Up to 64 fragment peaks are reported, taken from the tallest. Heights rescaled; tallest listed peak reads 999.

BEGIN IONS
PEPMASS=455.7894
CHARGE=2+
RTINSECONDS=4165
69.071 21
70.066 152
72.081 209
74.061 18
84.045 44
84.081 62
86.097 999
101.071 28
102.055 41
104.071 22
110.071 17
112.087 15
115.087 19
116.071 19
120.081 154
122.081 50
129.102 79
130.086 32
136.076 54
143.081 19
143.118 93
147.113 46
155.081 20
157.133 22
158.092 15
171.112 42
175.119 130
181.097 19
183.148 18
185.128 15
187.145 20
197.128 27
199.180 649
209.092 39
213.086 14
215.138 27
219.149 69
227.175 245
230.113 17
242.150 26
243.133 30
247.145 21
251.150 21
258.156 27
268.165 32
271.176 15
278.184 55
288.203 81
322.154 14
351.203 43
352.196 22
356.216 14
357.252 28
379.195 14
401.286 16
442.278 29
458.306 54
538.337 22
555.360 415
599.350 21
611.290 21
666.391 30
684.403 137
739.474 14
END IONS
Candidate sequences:
* LIEPGLLR (near certain)
Modified residues: none
Calculated monoisotopic mass: 909.5648 Da
Precursor mass error: -0.6 ppm
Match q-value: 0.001
Interpreted peaks:
70.066	immonium P
84.045	immonium E-H2O
86.097	immonium L/I
102.055	immonium E
112.087	immonium R-NH3
143.118	internal GL-CO
155.081	internal PG
158.092	y(1)-NH3
171.112	internal GL
175.119	y(1)
199.180	a(2)
215.138	internal IE-CO
227.175	b(2)
243.133	internal IE
268.165	internal PGL
271.176	y(2)-NH3
278.184	y(5)^2
288.203	y(2)
356.216	b(3)
401.286	y(3)
458.306	y(4)
538.337	y(5)-NH3
555.360	y(5)
666.391	y(6)-H2O
684.403	y(6)

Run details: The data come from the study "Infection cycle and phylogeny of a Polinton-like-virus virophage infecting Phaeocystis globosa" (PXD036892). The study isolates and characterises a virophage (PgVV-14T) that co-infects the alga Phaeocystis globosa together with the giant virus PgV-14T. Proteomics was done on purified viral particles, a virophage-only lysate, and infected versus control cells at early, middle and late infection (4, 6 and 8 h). Conditions of this sample: method: Q Exactive HF. The protease here was trypsin. Fragmentation by HCD.